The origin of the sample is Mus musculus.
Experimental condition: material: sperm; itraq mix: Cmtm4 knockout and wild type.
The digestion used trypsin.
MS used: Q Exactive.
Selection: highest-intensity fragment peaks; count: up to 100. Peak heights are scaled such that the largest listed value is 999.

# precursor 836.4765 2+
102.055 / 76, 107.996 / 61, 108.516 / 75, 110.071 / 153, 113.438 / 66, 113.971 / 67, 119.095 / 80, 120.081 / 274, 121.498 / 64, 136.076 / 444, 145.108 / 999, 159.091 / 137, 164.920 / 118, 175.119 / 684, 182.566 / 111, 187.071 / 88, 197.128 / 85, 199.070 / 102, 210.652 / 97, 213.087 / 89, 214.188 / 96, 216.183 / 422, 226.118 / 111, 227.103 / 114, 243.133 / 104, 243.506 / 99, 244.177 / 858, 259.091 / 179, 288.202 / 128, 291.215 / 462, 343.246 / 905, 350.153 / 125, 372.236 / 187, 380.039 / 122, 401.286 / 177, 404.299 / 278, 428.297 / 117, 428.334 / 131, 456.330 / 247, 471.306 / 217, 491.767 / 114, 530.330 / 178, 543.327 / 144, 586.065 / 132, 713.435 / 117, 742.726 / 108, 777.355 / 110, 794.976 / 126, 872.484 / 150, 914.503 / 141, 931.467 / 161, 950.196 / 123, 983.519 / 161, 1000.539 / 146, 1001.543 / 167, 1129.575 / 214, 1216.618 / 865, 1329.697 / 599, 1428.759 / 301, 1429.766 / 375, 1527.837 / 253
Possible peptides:
- [iTRAQ4plex]-VVISEQNVEELLR - very high
PTMs: an iTRAQ 4-plex tag on the N-terminus
Backbone bonds with an ion: 11 of 12
From protein: Calicin (Ccin, Q8CDE2)
Residues: 94-106
Taxon: Mus musculus
Neutral mass: 1670.938 Da
Order taken from the database: V8-E9
Peaks accounted for:
175.12	y1
288.20	y2
401.29	y3
530.33	y4
872.48	y7
1000.54	y8
1129.58	y9
1216.62	y10
1329.70	y11
1428.76	y12
244.18	b1
343.25	b2
456.33	b3
914.50	b7
983.52	y8-NH3
491.77	y8-H2O(2+)
216.18	a1
428.33	a3
243.13	int EL
259.09	int EE
102.06	immonium E
145.11	whole tag
1001.54	y8 M+1
1429.77	y12 M+1